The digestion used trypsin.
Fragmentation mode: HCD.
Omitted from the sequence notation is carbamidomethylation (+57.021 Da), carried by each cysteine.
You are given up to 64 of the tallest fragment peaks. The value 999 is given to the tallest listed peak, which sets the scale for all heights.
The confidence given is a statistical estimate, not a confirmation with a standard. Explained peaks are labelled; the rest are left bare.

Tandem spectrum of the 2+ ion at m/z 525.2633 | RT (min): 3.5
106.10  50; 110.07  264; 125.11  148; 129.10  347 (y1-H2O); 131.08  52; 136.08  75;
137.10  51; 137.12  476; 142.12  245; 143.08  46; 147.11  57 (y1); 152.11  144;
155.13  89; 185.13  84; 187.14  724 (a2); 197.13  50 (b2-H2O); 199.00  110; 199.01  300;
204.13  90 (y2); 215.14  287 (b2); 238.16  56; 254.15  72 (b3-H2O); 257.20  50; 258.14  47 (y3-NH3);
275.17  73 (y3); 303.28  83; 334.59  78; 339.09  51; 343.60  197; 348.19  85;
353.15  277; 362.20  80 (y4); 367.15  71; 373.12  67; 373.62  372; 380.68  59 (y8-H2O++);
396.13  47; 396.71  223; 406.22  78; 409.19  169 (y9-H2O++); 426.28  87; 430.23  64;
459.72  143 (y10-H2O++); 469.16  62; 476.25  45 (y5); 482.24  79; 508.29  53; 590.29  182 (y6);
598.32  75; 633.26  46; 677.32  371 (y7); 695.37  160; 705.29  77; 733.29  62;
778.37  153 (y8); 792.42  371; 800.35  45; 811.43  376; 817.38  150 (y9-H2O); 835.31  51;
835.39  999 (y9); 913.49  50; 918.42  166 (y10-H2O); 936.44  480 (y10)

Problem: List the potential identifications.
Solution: LTGTSNNSAGK
Confidence: very high
Other candidates: none

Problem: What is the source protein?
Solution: C-myc promoter-binding protein (DENND4A, Q7Z401), residues 967 to 977.